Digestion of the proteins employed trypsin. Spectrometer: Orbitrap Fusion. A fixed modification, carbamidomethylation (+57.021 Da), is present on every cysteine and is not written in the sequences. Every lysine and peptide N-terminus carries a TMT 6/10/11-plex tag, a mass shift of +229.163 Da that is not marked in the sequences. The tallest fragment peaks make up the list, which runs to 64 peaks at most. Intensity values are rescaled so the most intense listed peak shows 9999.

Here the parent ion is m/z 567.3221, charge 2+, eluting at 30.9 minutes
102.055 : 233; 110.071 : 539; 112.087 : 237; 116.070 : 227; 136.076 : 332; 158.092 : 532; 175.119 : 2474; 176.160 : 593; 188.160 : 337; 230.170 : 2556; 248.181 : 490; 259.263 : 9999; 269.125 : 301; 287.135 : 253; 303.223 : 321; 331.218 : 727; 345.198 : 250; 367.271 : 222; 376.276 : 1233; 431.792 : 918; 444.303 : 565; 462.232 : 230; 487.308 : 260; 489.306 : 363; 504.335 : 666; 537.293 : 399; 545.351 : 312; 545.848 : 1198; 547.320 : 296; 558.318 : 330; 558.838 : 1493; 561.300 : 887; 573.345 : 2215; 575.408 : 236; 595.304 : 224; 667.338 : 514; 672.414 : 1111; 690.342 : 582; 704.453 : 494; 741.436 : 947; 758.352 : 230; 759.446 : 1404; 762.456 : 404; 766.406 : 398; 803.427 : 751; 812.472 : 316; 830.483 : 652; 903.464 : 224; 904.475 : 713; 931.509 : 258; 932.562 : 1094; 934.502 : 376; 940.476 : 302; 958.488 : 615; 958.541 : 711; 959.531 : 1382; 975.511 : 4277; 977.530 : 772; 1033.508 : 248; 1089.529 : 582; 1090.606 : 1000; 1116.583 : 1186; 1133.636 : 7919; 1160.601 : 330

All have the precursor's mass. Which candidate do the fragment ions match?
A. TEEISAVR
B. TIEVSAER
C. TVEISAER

B
Compare the matched b and y ions: 5 for A, 12 for B and 8 for C.

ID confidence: very strong, 99%
Ion assignments:
102.055	imm(E)
112.087	imm(R-NH3)
158.092	y1-NH3
175.119	y1
230.170	cleaved tag
287.135	y2-NH3
303.223	a1
331.218	b1
444.303	b2
462.232	y4
545.351	a3
558.318	parent-H2O^2
561.300	y5
573.345	b3
672.414	b4
690.342	y6
741.436	b5-H2O
759.446	b5
803.427	y7
812.472	b6-H2O
830.483	b6
959.531	b7
1133.636	parent